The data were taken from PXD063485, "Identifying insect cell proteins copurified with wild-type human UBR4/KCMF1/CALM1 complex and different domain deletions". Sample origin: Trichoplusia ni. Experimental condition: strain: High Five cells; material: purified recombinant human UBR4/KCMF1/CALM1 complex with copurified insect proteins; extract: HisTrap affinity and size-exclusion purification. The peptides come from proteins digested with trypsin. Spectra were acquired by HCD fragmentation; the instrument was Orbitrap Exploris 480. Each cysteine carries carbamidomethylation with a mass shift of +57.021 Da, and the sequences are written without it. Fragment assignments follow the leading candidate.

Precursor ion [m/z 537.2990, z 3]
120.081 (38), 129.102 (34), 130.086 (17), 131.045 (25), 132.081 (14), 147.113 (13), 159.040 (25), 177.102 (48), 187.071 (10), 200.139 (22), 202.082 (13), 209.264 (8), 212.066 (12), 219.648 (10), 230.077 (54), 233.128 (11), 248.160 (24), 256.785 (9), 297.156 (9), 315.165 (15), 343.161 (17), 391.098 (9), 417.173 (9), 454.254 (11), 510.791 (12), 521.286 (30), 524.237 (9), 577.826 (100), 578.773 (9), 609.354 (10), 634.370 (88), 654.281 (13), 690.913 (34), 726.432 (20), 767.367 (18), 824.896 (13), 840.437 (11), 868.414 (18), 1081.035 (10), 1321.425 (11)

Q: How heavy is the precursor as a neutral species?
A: 1608.875 Da, obtained as 3 × (m/z − 1.00728).

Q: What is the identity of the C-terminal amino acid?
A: K = lysine.

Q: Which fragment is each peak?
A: 147.113 is y1 | 248.160 is y2 | 521.286 is y8++ | 577.826 is y9++ | 634.370 is y10++ | 690.913 is y11++ | 726.432 is y12++ | 159.040 is b1 | 230.077 is b2 | 343.161 is b3 | 129.102 is y1-H2O | 130.086 is y1-NH3 | 212.066 is b2-H2O | 131.045 is a1 | 202.082 is a2 | 315.165 is a3

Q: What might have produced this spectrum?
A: (carb)-DALILHRVCLQTK (confidence 85%)

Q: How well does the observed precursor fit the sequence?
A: Calc. m/z 537.2996, error -1.1 ppm.

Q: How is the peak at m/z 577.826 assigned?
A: m/z 577.826 is assigned as y9++, that is, the last 9 residues (LHRVCLQTK), charge 2+.